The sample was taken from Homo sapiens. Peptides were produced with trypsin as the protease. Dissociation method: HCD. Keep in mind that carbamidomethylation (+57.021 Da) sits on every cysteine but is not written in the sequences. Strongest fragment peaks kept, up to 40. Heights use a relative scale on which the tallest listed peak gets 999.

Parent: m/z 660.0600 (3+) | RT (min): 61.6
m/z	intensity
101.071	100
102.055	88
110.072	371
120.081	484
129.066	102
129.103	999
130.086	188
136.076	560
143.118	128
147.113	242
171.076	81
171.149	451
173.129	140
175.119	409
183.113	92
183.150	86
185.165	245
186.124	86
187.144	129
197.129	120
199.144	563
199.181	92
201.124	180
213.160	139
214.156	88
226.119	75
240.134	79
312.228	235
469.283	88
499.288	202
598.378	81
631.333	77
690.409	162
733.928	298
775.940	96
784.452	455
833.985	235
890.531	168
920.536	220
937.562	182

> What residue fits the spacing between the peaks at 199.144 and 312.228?
They sit 113.084 apart, and that matches leucine or isoleucine (L/I) (residue mass 113.084).

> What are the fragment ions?
175.12 is y1+ +R, 186.12 is y3++ +PV, 598.38 is y5+ +AR, 937.56 is y8+ +PLE, 469.28 is y8++, 690.41 is y13++, 733.93 is y14++ +S, 784.45 is y15++ +T, 833.99 is y16++ +V, 890.53 is y17++ +L, 199.14 is b2+ +VV, 312.23 is b3+ +L, 920.54 is y8-NH3+, 775.94 is y15-NH3++, 171.15 is a2+, 173.13 is internal-VT-CO, 183.11 is internal-VT-H2O, 185.17 is internal-VL-CO, 197.13 is internal-VP, 201.12 is internal-VT, 213.16 is internal-VL, 102.06 is imm. E

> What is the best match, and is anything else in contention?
{"VVLVTSGGTKVPLEARPVR": "90%"}

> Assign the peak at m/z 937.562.
The ion y8+ accounts for m/z 937.562: the last 8 residues (PLEARPVR), charge 1+.

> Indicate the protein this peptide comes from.
Phosphopantothenate--cysteine ligase (PPCS, Q9HAB8), residues 37 to 55.